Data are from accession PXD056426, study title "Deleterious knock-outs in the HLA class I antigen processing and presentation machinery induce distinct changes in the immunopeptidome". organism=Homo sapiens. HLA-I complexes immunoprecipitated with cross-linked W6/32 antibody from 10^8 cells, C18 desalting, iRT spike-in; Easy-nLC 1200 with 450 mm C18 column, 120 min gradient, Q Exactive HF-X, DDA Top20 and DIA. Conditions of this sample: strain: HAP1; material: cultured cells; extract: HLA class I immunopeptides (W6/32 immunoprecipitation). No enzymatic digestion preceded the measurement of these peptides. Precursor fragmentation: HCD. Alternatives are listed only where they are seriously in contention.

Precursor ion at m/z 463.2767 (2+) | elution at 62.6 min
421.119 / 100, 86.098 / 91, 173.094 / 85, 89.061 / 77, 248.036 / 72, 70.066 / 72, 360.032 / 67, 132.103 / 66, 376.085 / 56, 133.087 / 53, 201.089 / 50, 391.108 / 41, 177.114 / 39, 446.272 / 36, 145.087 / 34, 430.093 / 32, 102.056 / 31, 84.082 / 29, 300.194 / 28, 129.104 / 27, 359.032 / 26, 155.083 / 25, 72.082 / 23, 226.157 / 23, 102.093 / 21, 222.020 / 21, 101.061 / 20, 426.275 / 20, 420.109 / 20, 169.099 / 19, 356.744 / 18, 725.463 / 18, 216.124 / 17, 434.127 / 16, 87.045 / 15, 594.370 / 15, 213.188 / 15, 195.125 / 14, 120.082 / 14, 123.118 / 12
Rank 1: AEPKSIPAL
Conf.: 50%
Alternative assignments: EASPIKPAL [25%]
Another sequence also explains some of the peaks.
Precursor neutral mass: 924.539 Da
Labelled peaks (first sequence):
y1	132.103
y3	300.194
y7	725.463
b2	201.089
a2	173.094
internal PKSI	426.275
internal PKSIPA	594.370
imm(P)	70.066
imm(K-NH3)	84.082
imm(L/I)	86.098
imm(E)	102.056